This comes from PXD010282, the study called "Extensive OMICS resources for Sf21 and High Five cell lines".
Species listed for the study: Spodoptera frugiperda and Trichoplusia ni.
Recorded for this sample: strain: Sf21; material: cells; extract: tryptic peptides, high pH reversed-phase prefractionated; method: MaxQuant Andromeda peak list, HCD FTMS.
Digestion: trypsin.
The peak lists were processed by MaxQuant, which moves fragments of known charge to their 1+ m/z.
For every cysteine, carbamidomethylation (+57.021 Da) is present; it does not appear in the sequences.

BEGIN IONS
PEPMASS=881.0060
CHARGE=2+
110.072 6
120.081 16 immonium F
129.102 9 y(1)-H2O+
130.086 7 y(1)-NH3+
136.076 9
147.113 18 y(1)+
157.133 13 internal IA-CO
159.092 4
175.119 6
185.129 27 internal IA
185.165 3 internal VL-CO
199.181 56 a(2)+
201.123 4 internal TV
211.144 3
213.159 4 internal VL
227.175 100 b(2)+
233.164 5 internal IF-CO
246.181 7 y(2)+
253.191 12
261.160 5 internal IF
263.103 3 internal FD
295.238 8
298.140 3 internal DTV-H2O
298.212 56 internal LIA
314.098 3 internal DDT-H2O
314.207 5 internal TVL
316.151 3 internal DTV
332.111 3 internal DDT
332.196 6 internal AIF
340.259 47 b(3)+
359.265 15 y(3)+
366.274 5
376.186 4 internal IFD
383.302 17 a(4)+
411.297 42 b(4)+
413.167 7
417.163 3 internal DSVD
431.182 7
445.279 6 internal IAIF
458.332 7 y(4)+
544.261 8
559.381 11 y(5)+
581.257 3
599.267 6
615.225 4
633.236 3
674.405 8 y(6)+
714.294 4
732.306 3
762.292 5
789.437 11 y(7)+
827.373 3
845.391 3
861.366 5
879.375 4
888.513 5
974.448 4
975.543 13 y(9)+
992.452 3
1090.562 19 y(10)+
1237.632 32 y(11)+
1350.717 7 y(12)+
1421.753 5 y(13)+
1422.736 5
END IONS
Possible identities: {"LLIAIFDSVDDTVLVK": 0.99}
Cleavages seen: 13 of 15
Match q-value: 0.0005
Observed mass: 1759.997 Da
Order not shown by the fragments: S8-V9